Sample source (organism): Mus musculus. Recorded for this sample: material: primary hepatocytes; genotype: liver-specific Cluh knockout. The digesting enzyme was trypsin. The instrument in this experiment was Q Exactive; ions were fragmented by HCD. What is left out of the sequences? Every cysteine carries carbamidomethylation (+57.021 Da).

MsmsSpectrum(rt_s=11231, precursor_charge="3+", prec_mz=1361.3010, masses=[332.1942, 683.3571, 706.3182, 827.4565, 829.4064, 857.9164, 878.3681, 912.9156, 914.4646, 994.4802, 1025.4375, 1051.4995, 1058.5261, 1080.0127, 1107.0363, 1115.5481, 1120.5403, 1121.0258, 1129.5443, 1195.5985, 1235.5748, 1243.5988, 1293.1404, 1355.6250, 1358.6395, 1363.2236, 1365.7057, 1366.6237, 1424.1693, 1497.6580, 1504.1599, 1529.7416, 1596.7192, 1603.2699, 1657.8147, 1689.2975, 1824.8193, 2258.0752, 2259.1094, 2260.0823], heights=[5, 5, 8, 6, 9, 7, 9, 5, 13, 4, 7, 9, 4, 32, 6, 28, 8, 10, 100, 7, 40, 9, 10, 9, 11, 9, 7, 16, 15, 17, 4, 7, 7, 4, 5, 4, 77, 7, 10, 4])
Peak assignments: 332.1942 = y3 | 706.3182 = y6 | 878.3681 = y8 | 1025.4375 = y9 | 1235.5748 = y11 | 1366.6237 = y12 | 1497.6580 = y13 | 1596.7192 = y14 | 1824.8193 = y16 | 912.9156 = y16²⁺ | 827.4565 = b7 | 1195.5985 = b11 | 1365.7057 = b13 | 683.3571 = b13²⁺ | 1657.8147 = b15 | 829.4064 = b15²⁺ | 857.9164 = b16²⁺ | 914.4646 = b17²⁺ | 994.4802 = b18²⁺ | 1051.4995 = b19²⁺ | 1080.0127 = b20²⁺ | 2258.0752 = b21 | 1129.5443 = b21²⁺ | 1243.5988 = b23²⁺ | 1293.1404 = b24²⁺ | 1358.6395 = b25²⁺ | 1424.1693 = b26²⁺ | 1504.1599 = y27-NH3²⁺ | 1120.5403 = b21-H2O²⁺ | 1121.0258 = b21-NH3²⁺ | 1355.6250 = precursor-NH3³⁺
Putative peptide: TRAFITHSGSHGIYEGICNGVPMVMMPLFGDQMDNAK
Match confidence: 99%
Molecular formula: C176H273N49O53S5
Calculated monoisotopic mass: 4080.8777 Da
Matched intensity: 86%
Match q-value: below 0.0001
Neutral mass: 4080.881 Da
Order not shown by the fragments: T1-H7, S8-H11, G12-I13, Y14-E15, P22-M23, P27-L28, G30-D31, Q32-D34, N35-K37